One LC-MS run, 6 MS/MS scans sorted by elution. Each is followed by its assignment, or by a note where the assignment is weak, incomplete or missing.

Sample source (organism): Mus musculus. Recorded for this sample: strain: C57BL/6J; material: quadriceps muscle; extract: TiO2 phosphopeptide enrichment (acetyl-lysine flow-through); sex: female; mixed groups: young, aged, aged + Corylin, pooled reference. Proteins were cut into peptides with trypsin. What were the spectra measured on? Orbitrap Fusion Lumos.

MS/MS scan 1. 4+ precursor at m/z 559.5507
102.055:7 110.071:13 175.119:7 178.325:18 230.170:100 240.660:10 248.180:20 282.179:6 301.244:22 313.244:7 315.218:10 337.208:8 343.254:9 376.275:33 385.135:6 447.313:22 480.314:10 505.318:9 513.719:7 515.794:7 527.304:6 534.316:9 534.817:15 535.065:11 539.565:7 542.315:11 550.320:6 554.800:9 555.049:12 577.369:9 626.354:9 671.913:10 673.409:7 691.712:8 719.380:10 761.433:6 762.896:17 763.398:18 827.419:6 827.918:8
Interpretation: (tmt)-LHTESGEFSRQLDEK(tmt) at M+1, firm, 99%
Explained intensity: 55%
Measured neutral mass: 2234.174 Da (M+1 peak)
Residues the ladder does not order: G6-E7, F8-D13
Fragment ions:
102.055 7 Imm-E
110.071 13 Imm-H
175.119 7 unknown
178.325 18 unknown
230.170 100 tag ion
240.660 10 b2++
248.180 20 unknown
282.179 6 b3-H2O++
301.244 22 unknown
313.244 7 unknown
315.218 10 unknown
337.208 8 unknown
343.254 9 b1
376.275 33 y1
385.135 6 unknown
447.313 22 unknown
480.314 10 b2
505.318 9 y2
513.719 7 unknown
515.794 7 unknown
527.304 6 unknown
534.316 9 unknown
534.817 15 unknown
535.065 11 unknown
539.565 7 unknown
542.315 11 unknown
550.320 6 unknown
554.800 9 parent-H2O++++
555.049 12 parent-NH3++++
577.369 9 unknown
626.354 9 y8++
671.913 10 unknown
673.409 7 unknown
691.712 8 unknown
719.380 10 y10++
761.433 6 unknown
762.896 17 y11++
763.398 18 y11++ iso1
827.419 6 y12++
827.918 8 y12++ iso1

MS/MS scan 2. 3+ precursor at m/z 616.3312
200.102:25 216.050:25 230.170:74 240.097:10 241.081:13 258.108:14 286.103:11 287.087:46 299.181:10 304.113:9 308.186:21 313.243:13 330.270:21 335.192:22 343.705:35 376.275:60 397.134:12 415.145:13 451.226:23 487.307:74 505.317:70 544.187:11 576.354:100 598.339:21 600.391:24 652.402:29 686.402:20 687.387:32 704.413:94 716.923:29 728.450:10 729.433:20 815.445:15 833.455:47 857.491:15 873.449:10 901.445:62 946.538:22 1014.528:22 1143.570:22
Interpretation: (tmt)-DAQEK(succ)LEQAEK(tmt), good, 90%
Explained intensity: 69%
Measured neutral mass: 1845.972 Da
Residues the ladder does not order: D1-K5
Fragment ions:
200.102 25 internal AQ
216.050 25 unknown
230.170 74 tag ion
240.097 10 internal QE-H2O
241.081 13 unknown
258.108 14 internal QE
286.103 11 unknown
287.087 46 unknown
299.181 10 unknown
304.113 9 unknown
308.186 21 unknown
313.243 13 unknown
330.270 21 unknown
335.192 22 unknown
343.705 35 y4-H2O++
376.275 60 y1
397.134 12 unknown
415.145 13 unknown
451.226 23 b5++
487.307 74 y2-H2O
505.317 70 y2
544.187 11 unknown
576.354 100 y3
598.339 21 unknown
600.391 24 unknown
652.402 29 unknown
686.402 20 y4-H2O
687.387 32 y4-NH3
704.413 94 y4
716.923 29 unknown
728.450 10 unknown
729.433 20 unknown
815.445 15 y5-H2O
833.455 47 y5
857.491 15 unknown
873.449 10 a5
901.445 62 b5
946.538 22 y6
1014.528 22 b6
1143.570 22 b7

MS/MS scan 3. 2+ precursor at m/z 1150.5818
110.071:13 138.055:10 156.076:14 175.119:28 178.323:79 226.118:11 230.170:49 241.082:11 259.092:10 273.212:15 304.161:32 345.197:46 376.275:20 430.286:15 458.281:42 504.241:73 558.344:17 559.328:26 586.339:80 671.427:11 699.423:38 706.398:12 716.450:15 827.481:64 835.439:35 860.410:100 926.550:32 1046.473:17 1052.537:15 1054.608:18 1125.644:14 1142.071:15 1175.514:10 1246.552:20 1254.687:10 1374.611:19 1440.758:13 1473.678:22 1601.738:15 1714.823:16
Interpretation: (tmt)-DLQLQVQAEADGLADAEER, firm, 99%
Explained intensity: 76%
Measured neutral mass: 2299.149 Da
Residues the ladder does not order: A10-D11, G12-D15, A16-E17
Fragment ions:
110.071 13 unknown
138.055 10 unknown
156.076 14 unknown
175.119 28 y1
178.323 79 unknown
226.118 11 unknown
230.170 49 tag ion
241.082 11 internal EE-H2O
259.092 10 internal EE
273.212 15 unknown
304.161 32 y2
345.197 46 b1
376.275 20 unknown
430.286 15 a2
458.281 42 b2
504.241 73 y4
558.344 17 a3
559.328 26 unknown
586.339 80 b3
671.427 11 a4
699.423 38 b4
706.398 12 unknown
716.450 15 unknown
827.481 64 b5
835.439 35 unknown
860.410 100 y8
926.550 32 b6
1046.473 17 y10
1052.537 15 unknown
1054.608 18 b7
1125.644 14 b8
1142.071 15 parent-NH3++
1175.514 10 y11
1246.552 20 y12
1254.687 10 b9
1374.611 19 y13
1440.758 13 b11
1473.678 22 y14
1601.738 15 y15
1714.823 16 y16

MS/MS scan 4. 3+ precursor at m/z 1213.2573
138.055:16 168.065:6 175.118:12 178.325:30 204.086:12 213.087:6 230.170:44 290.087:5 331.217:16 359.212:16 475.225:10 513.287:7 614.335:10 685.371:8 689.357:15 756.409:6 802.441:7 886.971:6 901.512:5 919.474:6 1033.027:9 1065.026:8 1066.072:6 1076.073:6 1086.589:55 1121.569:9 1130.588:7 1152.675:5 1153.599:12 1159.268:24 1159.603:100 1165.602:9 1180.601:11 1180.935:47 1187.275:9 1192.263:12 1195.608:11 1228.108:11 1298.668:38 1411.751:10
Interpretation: (tmt)-EM(ox)AT(ph)AASSSSLEK(tmt)SYELPDGQVITIGNER, tentative, 60%; else (tmt)-EM(ox)ATAAS(ph)SSSLEK(tmt)SYELPDGQVITIGNER, speculative, 15%; else (tmt)-EM(ox)ATAASS(ph)SSLEK(tmt)SYELPDGQVITIGNER, speculative, 5%
The doubt is over which residue is modified.
Measured neutral mass: 3636.750 Da
Fragment ions (first sequence):
138.055 16 unknown
168.065 6 unknown
175.118 12 y1
178.325 30 unknown
204.086 12 unknown
213.087 6 unknown
230.170 44 tag ion
290.087 5 unknown
331.217 16 a1
359.212 16 b1
475.225 10 y4
513.287 7 b3-CH4SO
614.335 10 unknown
685.371 8 unknown
689.357 15 y6
756.409 6 unknown
802.441 7 y7
886.971 6 unknown
901.512 5 y8
919.474 6 unknown
1033.027 9 unknown
1065.026 8 b16-H3PO4++
1066.072 6 y17-NH3++
1076.073 6 unknown
1086.589 55 y10
1121.569 9 b17-H3PO4++
1130.588 7 y18-NH3++
1152.675 5 unknown
1153.599 12 unknown
1159.268 24 unknown
1159.603 100 unknown
1165.602 9 unknown
1180.601 11 parent-H3PO4+++
1180.935 47 unknown
1187.275 9 unknown
1192.263 12 unknown
1195.608 11 unknown
1228.108 11 unknown
1298.668 38 y12
1411.751 10 y13

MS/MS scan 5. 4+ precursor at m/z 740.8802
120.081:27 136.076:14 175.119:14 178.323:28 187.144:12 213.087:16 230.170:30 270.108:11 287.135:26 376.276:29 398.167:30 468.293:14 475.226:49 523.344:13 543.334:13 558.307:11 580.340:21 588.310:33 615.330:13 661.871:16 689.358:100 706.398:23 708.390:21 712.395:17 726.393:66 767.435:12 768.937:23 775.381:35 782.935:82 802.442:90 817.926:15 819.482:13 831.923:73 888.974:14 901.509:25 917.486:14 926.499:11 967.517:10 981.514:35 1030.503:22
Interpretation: (tmt)-SS(ph)SLEK(tmt)SYELPDGQVITIGNER, speculative, 35%; else (tmt)-S(ph)SSLEK(tmt)SYELPDGQVITIGNER, speculative, 30%; else (tmt)-SSS(ph)LEK(tmt)SYELPDGQVITIGNER, speculative, 25%; else (tmt)-SSSLEK(tmt)S(ph)YELPDGQVITIGNER, speculative, 5%
The doubt is over which residue is modified.
Measured neutral mass: 2959.492 Da
Fragment ions (first sequence):
120.081 27 unknown
136.076 14 Imm-Y
175.119 14 y1
178.323 28 unknown
187.144 12 unknown
213.087 16 internal PD
230.170 30 tag ion
270.108 11 internal PDG
287.135 26 y2-NH3
376.276 29 unknown
398.167 30 internal PDGQ
468.293 14 unknown
475.226 49 y4
523.344 13 unknown
543.334 13 unknown
558.307 11 unknown
580.340 21 b7-H3PO4++
588.310 33 y5
615.330 13 unknown
661.871 16 b8-H3PO4++
689.358 100 y6
706.398 23 unknown
708.390 21 unknown
712.395 17 unknown
726.393 66 b9-H3PO4++
767.435 12 unknown
768.937 23 unknown
775.381 35 b9++
782.935 82 b10-H3PO4++
802.442 90 y7
817.926 15 unknown
819.482 13 unknown
831.923 73 b10++
888.974 14 b12-H3PO4++
901.509 25 y8
917.486 14 b13-H3PO4++
926.499 11 unknown
967.517 10 unknown
981.514 35 b14-H3PO4++
1030.503 22 b14++

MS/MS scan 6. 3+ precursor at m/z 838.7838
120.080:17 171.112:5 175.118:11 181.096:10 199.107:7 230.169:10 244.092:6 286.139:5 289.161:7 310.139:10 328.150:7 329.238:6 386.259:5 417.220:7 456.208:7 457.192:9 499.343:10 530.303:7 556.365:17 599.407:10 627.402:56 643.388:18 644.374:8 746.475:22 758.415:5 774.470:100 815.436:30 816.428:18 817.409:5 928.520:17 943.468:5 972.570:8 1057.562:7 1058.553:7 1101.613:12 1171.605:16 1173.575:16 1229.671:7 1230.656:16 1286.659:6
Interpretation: (tmt)-VGIGAFPTEQ(deam)INEIGDLLQNR, good, 90%
Explained intensity: 86%
Measured neutral mass: 2513.330 Da
Residues the ladder does not order: P7-T8
Fragment ions:
120.080 17 Imm-F
171.112 5 internal GI
175.118 11 y1
181.096 10 internal PT-H2O
199.107 7 internal PT
230.169 10 tag ion
244.092 6 internal NE
286.139 5 internal IGD
289.161 7 y2
310.139 10 internal PTE-H2O
328.150 7 internal PTE
329.238 6 b1
386.259 5 b2
417.220 7 y3
456.208 7 unknown
457.192 9 internal PTEQ(deam)
499.343 10 b3
530.303 7 y4
556.365 17 b4
599.407 10 a5
627.402 56 b5
643.388 18 y5
644.374 8 unknown
746.475 22 a6
758.415 5 y6
774.470 100 b6
815.436 30 y7
816.428 18 unknown
817.409 5 unknown
928.520 17 y8
943.468 5 unknown
972.570 8 b8
1057.562 7 y9
1058.553 7 unknown
1101.613 12 b9
1171.605 16 y10
1173.575 16 unknown
1229.671 7 unknown
1230.656 16 b10
1286.659 6 unknown